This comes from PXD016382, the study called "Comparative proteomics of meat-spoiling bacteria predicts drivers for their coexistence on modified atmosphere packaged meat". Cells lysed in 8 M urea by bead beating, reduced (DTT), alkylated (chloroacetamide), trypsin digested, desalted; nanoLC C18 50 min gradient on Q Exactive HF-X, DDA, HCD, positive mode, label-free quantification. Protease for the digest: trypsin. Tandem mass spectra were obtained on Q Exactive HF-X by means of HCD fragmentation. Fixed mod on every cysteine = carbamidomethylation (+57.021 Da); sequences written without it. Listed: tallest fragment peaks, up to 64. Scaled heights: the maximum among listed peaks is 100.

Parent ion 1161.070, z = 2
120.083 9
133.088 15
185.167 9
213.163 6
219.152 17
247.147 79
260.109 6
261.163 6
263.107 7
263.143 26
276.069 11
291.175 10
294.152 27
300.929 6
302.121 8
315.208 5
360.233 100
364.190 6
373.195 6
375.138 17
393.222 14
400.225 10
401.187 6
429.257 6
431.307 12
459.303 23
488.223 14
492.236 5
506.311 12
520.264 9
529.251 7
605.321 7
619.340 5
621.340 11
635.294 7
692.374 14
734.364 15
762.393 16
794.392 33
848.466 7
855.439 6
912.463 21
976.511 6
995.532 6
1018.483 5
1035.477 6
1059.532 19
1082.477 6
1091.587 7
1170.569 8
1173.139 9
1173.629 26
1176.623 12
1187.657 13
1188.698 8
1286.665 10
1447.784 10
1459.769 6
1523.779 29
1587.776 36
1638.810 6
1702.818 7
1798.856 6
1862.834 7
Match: VFLVCDPGM(ox)VQFGYADLVM(ox)K
ID confidence: 98%
Lower-ranked matches: -
PTMs: oxidation on M9 and oxidation on M19
Share of listed intensity explained: 74%
Backbone bonds with an ion: 14 of 19
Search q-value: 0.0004
Observed mass: 2320.125 Da
Stretches of unproven order: V1-F2, P7-M9, V10-Q11, M19-K20
Annotation:
120.083 9 immonium F
133.088 15 unassigned
185.167 9 internal LV-CO
213.163 6 internal LV
219.152 17 a2+
247.147 79 b2+
260.109 6 internal VC
261.163 6 internal FL
263.107 7 unassigned
263.143 26 unassigned
276.069 11 internal CD
291.175 10 unassigned
294.152 27 y2+
300.929 6 unassigned
302.121 8 internal PGM(ox)
315.208 5 unassigned
360.233 100 b3+
364.190 6 unassigned
373.195 6 internal LVC
375.138 17 internal VCD
393.222 14 y3+
400.225 10 unassigned
401.187 6 unassigned
429.257 6 unassigned
431.307 12 a4+
459.303 23 b4+
488.223 14 internal LVCD
492.236 5 unassigned
506.311 12 y4+
520.264 9 internal FLVC
529.251 7 internal PGM(ox)VQ
605.321 7 unassigned
619.340 5 b5+
621.340 11 y5+
635.294 7 unassigned
692.374 14 y6+
734.364 15 b6+
762.393 16 y14-CH4SO++
794.392 33 y14++
848.466 7 y8-CH4SO+
855.439 6 y7+
912.463 21 y8+
976.511 6 unassigned
995.532 6 y9-CH4SO+
1018.483 5 unassigned
1035.477 6 b9+
1059.532 19 y9+
1082.477 6 unassigned
1091.587 7 unassigned
1170.569 8 y10-NH3+
1173.139 9 unassigned
1173.629 26 unassigned
1176.623 12 unassigned
1187.657 13 unassigned
1188.698 8 unassigned
1286.665 10 y11+
1447.784 10 unassigned
1459.769 6 unassigned
1523.779 29 y14-CH4SO+
1587.776 36 y14+
1638.810 6 y15-CH4SO+
1702.818 7 y15+
1798.856 6 unassigned
1862.834 7 y16+